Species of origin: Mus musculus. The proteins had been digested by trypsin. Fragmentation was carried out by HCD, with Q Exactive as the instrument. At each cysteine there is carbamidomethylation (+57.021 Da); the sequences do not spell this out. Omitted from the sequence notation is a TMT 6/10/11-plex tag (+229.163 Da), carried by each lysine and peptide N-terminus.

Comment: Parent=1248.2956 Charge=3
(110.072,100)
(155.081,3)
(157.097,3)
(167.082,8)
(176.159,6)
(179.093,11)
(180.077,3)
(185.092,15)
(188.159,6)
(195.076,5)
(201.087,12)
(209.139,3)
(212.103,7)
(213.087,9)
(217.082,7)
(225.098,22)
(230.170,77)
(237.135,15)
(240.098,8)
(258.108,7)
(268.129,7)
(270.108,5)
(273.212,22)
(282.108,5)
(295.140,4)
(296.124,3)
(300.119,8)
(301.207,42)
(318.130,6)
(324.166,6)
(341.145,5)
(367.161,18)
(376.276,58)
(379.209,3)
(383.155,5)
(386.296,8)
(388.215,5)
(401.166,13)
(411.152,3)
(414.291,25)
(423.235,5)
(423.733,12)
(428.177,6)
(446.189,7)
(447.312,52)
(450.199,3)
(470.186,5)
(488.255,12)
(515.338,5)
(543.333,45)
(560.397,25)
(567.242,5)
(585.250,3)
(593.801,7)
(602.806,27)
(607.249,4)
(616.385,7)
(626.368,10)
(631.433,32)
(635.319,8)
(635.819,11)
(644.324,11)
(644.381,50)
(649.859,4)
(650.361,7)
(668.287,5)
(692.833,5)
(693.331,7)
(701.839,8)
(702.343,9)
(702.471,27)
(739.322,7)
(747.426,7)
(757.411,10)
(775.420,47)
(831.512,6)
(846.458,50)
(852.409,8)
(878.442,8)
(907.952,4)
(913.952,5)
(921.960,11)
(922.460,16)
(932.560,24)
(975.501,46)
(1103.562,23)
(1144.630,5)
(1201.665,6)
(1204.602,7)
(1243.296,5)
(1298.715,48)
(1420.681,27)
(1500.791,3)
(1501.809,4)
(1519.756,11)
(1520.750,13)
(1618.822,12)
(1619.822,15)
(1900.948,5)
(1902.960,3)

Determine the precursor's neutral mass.
That works out to 3741.865 Da: (m/z − 1.00728) × 3.

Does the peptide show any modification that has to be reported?
No modifications to list.

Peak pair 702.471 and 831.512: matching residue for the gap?
For a gap of 129.041, the match is glutamate (E), with residue mass 129.043.

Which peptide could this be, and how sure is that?
ALETMAEQTTDVVHSPSTDTTPGPDTEAALAK 99%

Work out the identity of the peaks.
H immonium (110.072), internal PG (155.081), internal SP-28 (157.097), internal SP-18 (167.082), internal SP (185.092), internal AE (201.087), internal VH-28 (209.139), internal PD (213.087), internal TD (217.082), internal HS (225.098), intact tag (230.170), internal VH (237.135), internal EQ-18 (240.098), internal EQ (258.108), internal GPD (270.108), a1 (273.212), internal TTD-18 (300.119), b1 (301.207), internal TTD (318.130), internal VHS (324.166), internal PGPD (367.161), y1 (376.276), a2 (386.296), internal PSTD (401.166), b2 (414.291), internal VVHS (423.235), internal QTTD (446.189), y2 (447.312), a3 (515.338), b3 (543.333), y3 (560.397), internal PDTEAA (585.250), a4 (616.385), b4-18 (626.368), y4 (631.433), b4 (644.381), y11^2 (649.859), y11^2+i (650.361), y5 (702.471), a5 (747.426), b5-18 (757.411), b5 (775.420), y6 (831.512), b6 (846.458), b14^2 (878.442), b15^2 (921.960), b15^2+i (922.460), y7 (932.560), b7 (975.501), b8 (1103.562), y9 (1144.630), y10 (1201.665), b9 (1204.602), y11 (1298.715), b11 (1420.681), b12 (1519.756), b12+i (1520.750), b13 (1618.822), b13+i (1619.822)

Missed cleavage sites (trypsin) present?
The peptide contains none.